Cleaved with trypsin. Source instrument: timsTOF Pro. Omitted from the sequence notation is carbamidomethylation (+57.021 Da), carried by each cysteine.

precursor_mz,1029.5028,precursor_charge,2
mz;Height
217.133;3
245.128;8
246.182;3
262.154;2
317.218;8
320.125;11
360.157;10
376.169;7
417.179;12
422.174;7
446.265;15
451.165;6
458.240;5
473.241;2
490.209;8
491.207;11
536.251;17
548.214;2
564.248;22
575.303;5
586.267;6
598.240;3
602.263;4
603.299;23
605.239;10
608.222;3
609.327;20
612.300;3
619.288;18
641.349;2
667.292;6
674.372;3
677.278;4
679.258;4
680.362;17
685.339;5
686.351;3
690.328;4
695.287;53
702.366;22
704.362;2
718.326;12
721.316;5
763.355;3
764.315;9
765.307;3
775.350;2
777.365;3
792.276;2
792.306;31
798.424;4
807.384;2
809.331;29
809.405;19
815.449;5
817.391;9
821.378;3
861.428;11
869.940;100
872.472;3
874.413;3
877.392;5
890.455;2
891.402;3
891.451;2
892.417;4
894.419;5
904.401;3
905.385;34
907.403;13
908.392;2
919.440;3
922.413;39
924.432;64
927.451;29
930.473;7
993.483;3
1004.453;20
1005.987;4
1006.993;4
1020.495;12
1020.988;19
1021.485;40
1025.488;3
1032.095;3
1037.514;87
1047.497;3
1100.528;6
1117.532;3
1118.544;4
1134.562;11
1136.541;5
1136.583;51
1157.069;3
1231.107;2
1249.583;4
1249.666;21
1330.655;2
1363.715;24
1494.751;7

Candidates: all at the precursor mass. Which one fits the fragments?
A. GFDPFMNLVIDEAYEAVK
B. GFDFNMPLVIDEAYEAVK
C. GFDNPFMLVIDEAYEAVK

GFDPFMNLVIDEAYEAVK, option A. Ion matches (b and y): 23 for A, 18 for B and 18 for C.

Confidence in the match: very strong
Assignments: 869.94 y15^2 | 1037.51 y9 | 924.43 y8 | 695.29 b6 | 1136.58 y10 | 1021.49 b9 | 922.41 b8 | 905.39 b8-NH3 | 792.31 b7-NH3 | 927.45 y16^2 | 809.33 b7 | 1363.72 y12 | 603.30 int. PFMNL | 564.25 b5 | 702.37 int. PFMNLV | 1249.67 y11 | 609.33 y5 | 1004.45 b9-NH3 | 1020.99 precursor-NH3^2 | 809.41 y7 | 680.36 y6 | 536.25 a5 | 446.27 y4 | 907.40 y8-NH3 | 1020.50 precursor-H2O^2 | 417.18 b4 | 1134.56 b10 | 320.13 b3 | 861.43 y15-NH3^2 | 360.16 int. FDP | 245.13 int. PF | 490.21 int. PFMN | 317.22 y3 | 376.17 int. PFM | 1494.75 y13 | 667.29 a6 | 894.42 a8 | 677.28 b6-H2O | 1249.58 b11 | 993.48 a9 | 904.40 b8-H2O | 1117.53 b10-NH3 | 246.18 y2 | 217.13 int. PF-CO